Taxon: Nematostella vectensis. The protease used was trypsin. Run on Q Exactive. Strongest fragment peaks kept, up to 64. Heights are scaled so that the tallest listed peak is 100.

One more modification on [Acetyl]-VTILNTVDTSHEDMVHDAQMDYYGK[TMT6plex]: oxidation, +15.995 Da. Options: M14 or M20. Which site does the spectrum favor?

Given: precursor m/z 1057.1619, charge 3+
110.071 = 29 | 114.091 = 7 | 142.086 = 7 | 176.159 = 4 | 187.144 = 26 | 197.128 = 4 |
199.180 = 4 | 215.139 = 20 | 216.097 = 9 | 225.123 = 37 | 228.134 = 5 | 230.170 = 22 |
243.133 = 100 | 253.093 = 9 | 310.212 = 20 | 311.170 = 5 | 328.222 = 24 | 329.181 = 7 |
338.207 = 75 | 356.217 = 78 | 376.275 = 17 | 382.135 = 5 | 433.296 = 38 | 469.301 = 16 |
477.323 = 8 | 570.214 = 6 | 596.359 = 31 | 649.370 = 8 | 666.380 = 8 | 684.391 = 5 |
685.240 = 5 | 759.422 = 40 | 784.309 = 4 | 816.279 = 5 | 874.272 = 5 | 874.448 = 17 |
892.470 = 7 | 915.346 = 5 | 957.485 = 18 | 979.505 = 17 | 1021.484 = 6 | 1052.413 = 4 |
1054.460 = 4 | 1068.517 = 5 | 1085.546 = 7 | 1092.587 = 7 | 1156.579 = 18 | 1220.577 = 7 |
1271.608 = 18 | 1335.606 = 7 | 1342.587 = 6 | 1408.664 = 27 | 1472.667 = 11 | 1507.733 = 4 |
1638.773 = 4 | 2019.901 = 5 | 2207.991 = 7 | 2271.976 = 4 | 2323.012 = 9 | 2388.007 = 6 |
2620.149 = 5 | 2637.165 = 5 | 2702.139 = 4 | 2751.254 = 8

Supporting ion data: y8 at 1220.577, y9 at 1335.606 and y10 at 1472.667. Fit: M20, not M14. Assigned site M20: [Acetyl]-VTILNTVDTSHEDMVHDAQM[Oxidation]DYYGK[TMT6plex].

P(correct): 99%
Matched peaks: 376.275 y1 +K[TMT6plex], 433.296 y2 +G, 596.359 y3 +Y, 759.422 y4 +Y, 874.448 y5 +D, 1021.484 y6 +M[Oxidation], 1220.577 y8 +AQ, 1335.606 y9 +D, 1472.667 y10 +H, 2271.976 y17, 142.086 b1 +[Acetyl]-V, 243.133 b2 +T, 356.217 b3 +I, 469.301 b4 +L, 684.391 b6 +NT, 957.485 y6-64, 1085.546 y7-64, 1156.579 y8-64, 1271.608 y9-64, 1408.664 y10-64, 1507.733 y11-64, 1638.773 y12-64, 2019.901 y15-64, 2207.991 y17-64, 2323.012 y18-64, 2637.165 y21-64, 225.123 b2-18, 338.207 b3-18, 666.380 b6-18, 114.091 a1, 215.139 a2, 328.222 a3, 216.097 int(NT), 228.134 int(LN), 253.093 int(HD), 311.170 int(LNT-18), 329.181 int(LNT), 382.135 int(HED), 110.071 immonium H, 230.170 whole tag